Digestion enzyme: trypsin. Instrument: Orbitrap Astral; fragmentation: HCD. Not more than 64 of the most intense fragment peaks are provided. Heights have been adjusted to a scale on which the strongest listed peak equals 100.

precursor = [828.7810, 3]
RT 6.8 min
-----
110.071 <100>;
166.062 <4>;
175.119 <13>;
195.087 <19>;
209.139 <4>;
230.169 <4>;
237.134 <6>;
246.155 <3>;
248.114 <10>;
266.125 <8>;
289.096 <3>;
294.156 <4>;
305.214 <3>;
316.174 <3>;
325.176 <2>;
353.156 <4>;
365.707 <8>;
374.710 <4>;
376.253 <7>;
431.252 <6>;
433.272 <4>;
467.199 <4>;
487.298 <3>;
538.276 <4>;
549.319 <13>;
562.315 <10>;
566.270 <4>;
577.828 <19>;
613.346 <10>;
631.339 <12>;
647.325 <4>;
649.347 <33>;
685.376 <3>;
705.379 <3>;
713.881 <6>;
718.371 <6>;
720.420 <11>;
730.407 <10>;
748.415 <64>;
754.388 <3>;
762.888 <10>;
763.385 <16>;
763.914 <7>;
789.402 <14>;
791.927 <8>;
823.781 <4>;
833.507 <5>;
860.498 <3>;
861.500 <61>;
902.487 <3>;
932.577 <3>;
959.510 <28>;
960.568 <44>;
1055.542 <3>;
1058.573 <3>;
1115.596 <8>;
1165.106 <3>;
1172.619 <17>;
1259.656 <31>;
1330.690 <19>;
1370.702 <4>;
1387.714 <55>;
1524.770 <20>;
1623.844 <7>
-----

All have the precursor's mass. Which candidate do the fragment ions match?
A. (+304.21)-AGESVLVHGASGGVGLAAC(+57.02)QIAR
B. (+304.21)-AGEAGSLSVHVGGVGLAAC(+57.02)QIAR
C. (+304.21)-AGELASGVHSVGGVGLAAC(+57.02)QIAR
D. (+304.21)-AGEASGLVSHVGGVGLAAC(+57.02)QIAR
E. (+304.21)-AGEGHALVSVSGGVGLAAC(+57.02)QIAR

Candidate A. b and y ions matched in the spectrum: 30 for A, 17 for B, 17 for C, 17 for D and 19 for E.

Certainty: 99%
Peaks accounted for:
175.12: y1
246.16: y2
487.30: y4
647.33: y5
718.37: y6
789.40: y7
902.49: y8
959.51: y9
1058.57: y10
1115.60: y11
1172.62: y12
1259.66: y13
1330.69: y14
1387.71: y15
1524.77: y16
762.89: y16 2+
1623.84: y17
376.25: b1
433.27: b2
562.32: b3
649.35: b4
748.42: b5
861.50: b6
960.57: b7
549.32: b8 2+
577.83: b9 2+
613.35: b10 2+
685.38: b12 2+
713.88: b13 2+
791.93: b15 2+
631.34: b4-H2O
730.41: b5-H2O
720.42: a5
833.51: a6
932.58: a7
195.09: int(HG)
209.14: int(VH-CO)
237.13: int(VH)
266.13: int(HGA)
289.10: int(C(+57.02)Q)
294.16: int(VHG)
353.16: int(HGAS)
110.07: H immonium
305.21: whole tag
763.39: y16 2+ iso1